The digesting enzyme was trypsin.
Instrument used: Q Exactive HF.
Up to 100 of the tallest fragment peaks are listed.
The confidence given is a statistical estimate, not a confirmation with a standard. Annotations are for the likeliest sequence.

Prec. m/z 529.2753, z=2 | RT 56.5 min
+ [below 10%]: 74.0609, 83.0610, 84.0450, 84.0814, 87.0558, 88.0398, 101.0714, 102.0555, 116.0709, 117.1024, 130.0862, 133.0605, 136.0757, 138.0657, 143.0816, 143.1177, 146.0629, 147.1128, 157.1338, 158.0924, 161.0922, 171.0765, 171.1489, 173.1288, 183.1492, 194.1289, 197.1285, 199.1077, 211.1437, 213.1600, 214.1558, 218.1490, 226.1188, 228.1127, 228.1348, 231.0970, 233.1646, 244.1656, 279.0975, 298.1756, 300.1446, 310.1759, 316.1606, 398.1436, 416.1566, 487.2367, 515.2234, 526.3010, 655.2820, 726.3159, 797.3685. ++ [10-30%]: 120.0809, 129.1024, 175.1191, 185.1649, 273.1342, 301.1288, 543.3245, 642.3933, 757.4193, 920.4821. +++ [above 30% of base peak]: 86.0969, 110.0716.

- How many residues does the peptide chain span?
  Its length is 9 residues.

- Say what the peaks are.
  175.1191: y1 +R, 543.3245: y5, 642.3933: y6 +V, 757.4193: y7 +D, 920.4821: y8 +Y, 301.1288: b2 +HY, 416.1566: b3 +D, 515.2234: b4 +V, 158.0924: y1-NH3, 316.1606: y3-NH3, 526.3010: y5-NH3, 398.1436: b3-H2O, 273.1342: a2, 183.1492: int(PI-CO), 197.1285: int(VP), 211.1437: int(PI), 279.0975: int(YD), 298.1756: int(PIS), 86.0969: Imm-L/I, 88.0398: Imm-D, 110.0716: Imm-H, 136.0757: Imm-Y

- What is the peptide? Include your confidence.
  HYDVPISAR
Chance of being right: 0.99
Also possible: nothing close